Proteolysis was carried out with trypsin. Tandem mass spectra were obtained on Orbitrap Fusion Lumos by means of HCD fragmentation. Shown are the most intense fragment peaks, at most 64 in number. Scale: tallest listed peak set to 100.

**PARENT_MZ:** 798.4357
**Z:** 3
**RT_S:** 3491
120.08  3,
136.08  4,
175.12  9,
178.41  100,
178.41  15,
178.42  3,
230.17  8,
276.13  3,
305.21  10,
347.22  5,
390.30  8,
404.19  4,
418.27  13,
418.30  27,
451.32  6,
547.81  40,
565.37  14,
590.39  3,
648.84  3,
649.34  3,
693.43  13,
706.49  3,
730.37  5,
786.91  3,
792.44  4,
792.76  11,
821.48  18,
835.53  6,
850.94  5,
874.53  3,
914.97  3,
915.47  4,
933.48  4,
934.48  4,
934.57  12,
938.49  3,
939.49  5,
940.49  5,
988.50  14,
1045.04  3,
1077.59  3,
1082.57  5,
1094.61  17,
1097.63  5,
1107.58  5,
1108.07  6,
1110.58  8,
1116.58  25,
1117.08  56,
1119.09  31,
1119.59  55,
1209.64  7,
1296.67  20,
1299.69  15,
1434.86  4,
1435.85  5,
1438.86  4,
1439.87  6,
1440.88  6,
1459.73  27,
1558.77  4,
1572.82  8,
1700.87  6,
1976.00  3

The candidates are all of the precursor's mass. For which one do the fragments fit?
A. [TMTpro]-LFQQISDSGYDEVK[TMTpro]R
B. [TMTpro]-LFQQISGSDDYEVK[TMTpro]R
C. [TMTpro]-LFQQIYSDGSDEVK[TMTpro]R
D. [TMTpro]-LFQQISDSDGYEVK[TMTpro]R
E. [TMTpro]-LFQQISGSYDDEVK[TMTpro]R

Option C. b and y ion matches: 19 for A, 19 for B, 26 for C, 19 for D and 19 for E.

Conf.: confident
Peak assignments: 120.08 (imm F), 136.08 (imm Y), 175.12 (y1), 276.13 (FQ internal), 305.21 (whole tag), 390.30 (a1), 404.19 (FQQ internal), 418.27 (y4++), 418.30 (b1), 547.81 (y7++), 565.37 (b2), 590.39 (y2-NH3), 648.84 (y9++), 649.34 (y9++ isotope), 693.43 (b3), 706.49 (y3), 730.37 (y10++), 786.91 (y11++), 792.44 (prec-H2O+++), 792.76 (prec-NH3+++), 821.48 (b4), 835.53 (y4), 850.94 (y12++), 914.97 (y13++), 915.47 (y13++ isotope), 934.57 (b5), 988.50 (y14++), 1077.59 (y7-NH3), 1094.61 (y7), 1097.63 (b6), 1209.64 (y8), 1296.67 (y9), 1299.69 (b8), 1459.73 (y10), 1558.77 (b11), 1572.82 (y11), 1700.87 (y12), 1976.00 (y14)